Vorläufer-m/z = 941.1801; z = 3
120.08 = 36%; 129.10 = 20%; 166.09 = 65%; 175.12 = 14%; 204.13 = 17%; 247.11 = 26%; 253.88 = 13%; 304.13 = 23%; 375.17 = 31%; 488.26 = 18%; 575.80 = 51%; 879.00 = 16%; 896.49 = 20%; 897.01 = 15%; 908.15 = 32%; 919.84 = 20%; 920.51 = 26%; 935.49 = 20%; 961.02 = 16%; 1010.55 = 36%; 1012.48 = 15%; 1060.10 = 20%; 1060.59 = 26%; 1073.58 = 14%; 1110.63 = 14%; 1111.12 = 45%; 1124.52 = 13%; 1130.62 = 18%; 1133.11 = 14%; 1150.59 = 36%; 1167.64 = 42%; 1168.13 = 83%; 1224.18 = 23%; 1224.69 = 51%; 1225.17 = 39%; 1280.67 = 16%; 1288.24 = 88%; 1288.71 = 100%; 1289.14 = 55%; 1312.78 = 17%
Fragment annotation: y_2 = 204.13, y_13 = 1312.78, y_17^2+ = 896.49, y_18^2+ = 961.02, y_19^2+ = 1010.55, y_20^2+ = 1060.10, y_21^2+ = 1110.63, y_22^2+ = 1167.64, y_23^2+ = 1224.18, y_26^3+ = 908.15, b_2 = 247.11, b_3 = 304.13, b_4 = 375.17, b_5 = 488.26, y_1-H2O = 129.10, p-CH4SO^3+ = 919.84, p-NH3^3+ = 935.49, y_22^2+ M+1 = 1168.13, y_23^2+ M+1 = 1224.69
ID: VM[+15.9949]GALNTVVENLHDPDKVSSVLALVGK
Confidence in the match: probable
Elemental formula: C123H209N33O40S
Error: +4.6 ppm
Intensity explained: 42%
Protein match: Cytoglobin (Cygb, Q9CX80)
Species: Mus musculus
Neutral mass: 2820.518 Da

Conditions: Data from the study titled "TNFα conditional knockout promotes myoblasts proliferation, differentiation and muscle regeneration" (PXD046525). Organism: Mus musculus. Digestion was done with trypsin. The peptide ions were fragmented by HCD; the mass spectrometer was Orbitrap Exploris 480.